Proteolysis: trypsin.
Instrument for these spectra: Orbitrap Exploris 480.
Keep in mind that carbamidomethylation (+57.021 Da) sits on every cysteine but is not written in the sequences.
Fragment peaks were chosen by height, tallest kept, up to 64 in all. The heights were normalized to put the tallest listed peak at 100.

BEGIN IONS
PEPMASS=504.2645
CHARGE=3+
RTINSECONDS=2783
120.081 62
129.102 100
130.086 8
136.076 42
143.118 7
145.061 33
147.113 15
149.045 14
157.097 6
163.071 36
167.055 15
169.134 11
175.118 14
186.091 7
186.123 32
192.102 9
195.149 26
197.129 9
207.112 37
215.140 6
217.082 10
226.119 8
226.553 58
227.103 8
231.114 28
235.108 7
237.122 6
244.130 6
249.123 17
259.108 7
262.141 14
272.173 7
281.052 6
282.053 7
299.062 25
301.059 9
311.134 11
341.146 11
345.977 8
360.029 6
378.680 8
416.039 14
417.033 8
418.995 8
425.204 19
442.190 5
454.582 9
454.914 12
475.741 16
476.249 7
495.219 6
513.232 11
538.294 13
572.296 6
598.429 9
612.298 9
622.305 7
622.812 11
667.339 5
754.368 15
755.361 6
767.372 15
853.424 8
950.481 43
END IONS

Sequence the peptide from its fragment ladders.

Neutral precursor mass: 1509.772 Da, from m/z 504.2645 at charge 3+.

The y-ion series, read from the C-terminus, with a start of 19.018 (water plus a proton):
y1 147.113: +128.095 = K
y2 262.141: +115.028 = D
y3 425.204: +163.063 = Y
y4 538.294: +113.090 = L/I
y5 667.339: +129.045 = E
y6 754.368: +87.029 = S
y7 853.424: +99.056 = V
y8 950.481: +97.057 = P
From the last y ion to the whole peptide (MH+): 560.30 = an unresolved gap

Putting the steps together: {560.30}PVSELYDK. This is not a full sequence. Leu and Ile weigh the same, so both are written L.

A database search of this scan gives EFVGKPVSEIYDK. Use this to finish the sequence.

EFVGK accounts for the 560.30 gap (calc. 560.296).
Calculated mass 1509.772 Da; observed 1509.772 Da.

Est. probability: 99%
Peaks accounted for:
120.081	imm(F)
129.102	y1-H2O
130.086	y1-NH3
136.076	imm(Y)
147.113	y1
244.130	y2-H2O
249.123	a2
259.108	b2-H2O
262.141	y2
425.204	y3
475.741	y8 2+
538.294	y4
667.339	y5
754.368	y6
853.424	y7
950.481	y8